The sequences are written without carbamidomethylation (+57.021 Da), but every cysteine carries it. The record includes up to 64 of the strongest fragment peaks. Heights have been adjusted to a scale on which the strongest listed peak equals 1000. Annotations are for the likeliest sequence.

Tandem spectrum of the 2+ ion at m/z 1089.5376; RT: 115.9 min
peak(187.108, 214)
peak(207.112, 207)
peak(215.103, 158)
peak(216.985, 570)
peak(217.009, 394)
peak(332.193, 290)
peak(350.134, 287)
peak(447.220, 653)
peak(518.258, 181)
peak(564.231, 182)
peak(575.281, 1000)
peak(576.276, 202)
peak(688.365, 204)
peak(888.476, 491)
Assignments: 575.281 y7, 447.220 y5, 888.476 y10, 332.193 y4, 350.134 internal-SFD, 187.108 a2, 688.365 y8, 564.231 b5, 518.258 y6, 215.103 b2
ID: DVSFDVNEGEVVSLIGAN[Deamidated]GAGK
ID confidence: 90%
Modified residues: deamidation on N18
Formula: C93H148N24O36
Calculated mass: 2177.0488 Da
Error: +5.4 ppm
Source protein: ABC transporter ATP-binding protein (IGS65_000440, A0AAX1K2H8)
Organism: Streptococcus mutans
Observed mass: 2177.061 Da

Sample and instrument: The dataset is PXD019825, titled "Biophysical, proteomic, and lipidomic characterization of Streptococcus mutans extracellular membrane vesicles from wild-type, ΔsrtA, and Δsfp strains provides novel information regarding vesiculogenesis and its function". Sampled organism(s): Streptococcus mutans serotype C. Recorded for this sample: material: cytoplasmic membrane; medium: Terleckyj defined medium; genotype: sfp deletion. The digest was prepared with trypsin. MS/MS acquired on Q Exactive HF.